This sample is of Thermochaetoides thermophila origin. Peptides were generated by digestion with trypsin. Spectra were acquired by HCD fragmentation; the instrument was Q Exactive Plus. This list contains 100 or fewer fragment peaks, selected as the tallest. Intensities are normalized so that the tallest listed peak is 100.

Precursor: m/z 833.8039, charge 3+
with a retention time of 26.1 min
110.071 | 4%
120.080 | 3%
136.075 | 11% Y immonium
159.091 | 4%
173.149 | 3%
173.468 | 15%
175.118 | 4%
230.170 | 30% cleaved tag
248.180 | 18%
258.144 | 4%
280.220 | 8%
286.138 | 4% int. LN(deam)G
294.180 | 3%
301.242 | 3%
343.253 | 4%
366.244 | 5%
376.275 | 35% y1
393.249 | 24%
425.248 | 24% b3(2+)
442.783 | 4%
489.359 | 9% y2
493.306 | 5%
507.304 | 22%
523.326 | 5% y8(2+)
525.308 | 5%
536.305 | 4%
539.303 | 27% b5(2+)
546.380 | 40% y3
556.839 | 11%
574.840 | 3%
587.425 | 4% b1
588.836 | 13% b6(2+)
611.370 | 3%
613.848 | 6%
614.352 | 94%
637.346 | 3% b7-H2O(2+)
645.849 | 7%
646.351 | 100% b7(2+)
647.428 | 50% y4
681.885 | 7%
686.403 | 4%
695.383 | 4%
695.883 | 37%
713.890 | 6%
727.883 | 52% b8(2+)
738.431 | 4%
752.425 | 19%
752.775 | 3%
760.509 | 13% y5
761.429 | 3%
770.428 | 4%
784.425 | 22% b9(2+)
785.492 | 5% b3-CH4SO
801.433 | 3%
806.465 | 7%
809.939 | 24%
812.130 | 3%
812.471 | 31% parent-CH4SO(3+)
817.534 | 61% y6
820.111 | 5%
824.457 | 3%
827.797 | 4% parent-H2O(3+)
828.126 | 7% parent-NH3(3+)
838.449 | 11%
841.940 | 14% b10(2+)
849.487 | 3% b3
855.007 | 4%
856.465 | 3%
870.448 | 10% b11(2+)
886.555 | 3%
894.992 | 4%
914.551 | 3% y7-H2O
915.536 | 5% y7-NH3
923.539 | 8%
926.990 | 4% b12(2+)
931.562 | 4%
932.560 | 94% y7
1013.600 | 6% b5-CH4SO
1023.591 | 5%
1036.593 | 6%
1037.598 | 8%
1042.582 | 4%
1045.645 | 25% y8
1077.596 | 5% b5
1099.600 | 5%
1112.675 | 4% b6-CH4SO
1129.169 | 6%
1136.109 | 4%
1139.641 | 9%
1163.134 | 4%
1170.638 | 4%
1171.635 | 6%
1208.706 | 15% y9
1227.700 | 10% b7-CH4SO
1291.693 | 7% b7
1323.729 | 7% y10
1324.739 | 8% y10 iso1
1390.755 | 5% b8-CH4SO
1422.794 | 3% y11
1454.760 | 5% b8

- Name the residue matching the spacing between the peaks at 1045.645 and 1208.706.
  With a residue mass of 163.063, tyrosine (Y) matches the gap of 163.061.

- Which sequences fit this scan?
  (tmt)-K(tmt)M(ox)DVEVDYLN(deam)GLTGLK(tmt) - secure, 99%

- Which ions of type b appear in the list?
  b1, b3, b5, b6, b7, b8, b9, b10, b11 and b12.